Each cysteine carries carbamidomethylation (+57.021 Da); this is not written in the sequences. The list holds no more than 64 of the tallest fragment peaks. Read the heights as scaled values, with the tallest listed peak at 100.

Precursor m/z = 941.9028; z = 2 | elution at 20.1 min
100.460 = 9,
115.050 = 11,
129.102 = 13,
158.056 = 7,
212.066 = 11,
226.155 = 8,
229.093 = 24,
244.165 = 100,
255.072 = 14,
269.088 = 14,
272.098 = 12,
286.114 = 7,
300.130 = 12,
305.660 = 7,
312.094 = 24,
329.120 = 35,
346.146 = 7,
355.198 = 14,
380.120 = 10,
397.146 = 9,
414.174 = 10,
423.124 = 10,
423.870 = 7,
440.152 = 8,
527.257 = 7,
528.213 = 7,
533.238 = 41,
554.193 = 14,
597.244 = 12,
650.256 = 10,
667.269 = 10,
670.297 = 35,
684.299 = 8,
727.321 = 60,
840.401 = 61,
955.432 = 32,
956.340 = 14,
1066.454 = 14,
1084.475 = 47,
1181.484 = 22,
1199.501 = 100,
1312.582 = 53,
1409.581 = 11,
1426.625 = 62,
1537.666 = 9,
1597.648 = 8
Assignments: 244.165 y2+ +PK; 533.238 y4+ +CE; 670.297 y5+ +H; 727.321 y6+ +G; 840.401 y7+ +L; 955.432 y8+ +D; 1084.475 y9+ +E; 1199.501 y10+ +D; 1312.582 y11+ +L; 1426.625 y12+ +N; 158.056 b1+ +(+43.01)-N; 272.098 b2+ +N; 329.120 b3+ +G; 684.299 b6+ +QNL; 129.102 y1-H2O+; 226.155 y2-H2O+; 355.198 y3-H2O+; 1066.454 y9-H2O+; 1181.484 y10-H2O+; 1537.666 y13-NH3+; 255.072 b2-NH3+; 312.094 b3-NH3+; 440.152 b4-NH3+; 554.193 b5-NH3+; 300.130 int NGQ; 414.174 int NGQN
Interpretation: (+43.01)-NNGQNLDEDLGHCEPK 55%
Observed mass: 1881.791 Da

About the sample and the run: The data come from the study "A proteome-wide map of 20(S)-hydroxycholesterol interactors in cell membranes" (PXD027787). Sample: Mus musculus. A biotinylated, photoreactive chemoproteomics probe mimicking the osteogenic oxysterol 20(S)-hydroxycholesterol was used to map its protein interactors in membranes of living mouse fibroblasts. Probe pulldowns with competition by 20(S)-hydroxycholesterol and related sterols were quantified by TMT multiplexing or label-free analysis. Sample details: strain: NIH3T3; material: cell lysate; extract: biotinylated 20(S)-hydroxycholesterol probe pulldown. Proteolytic enzyme: trypsin. Fragment ions were generated by HCD.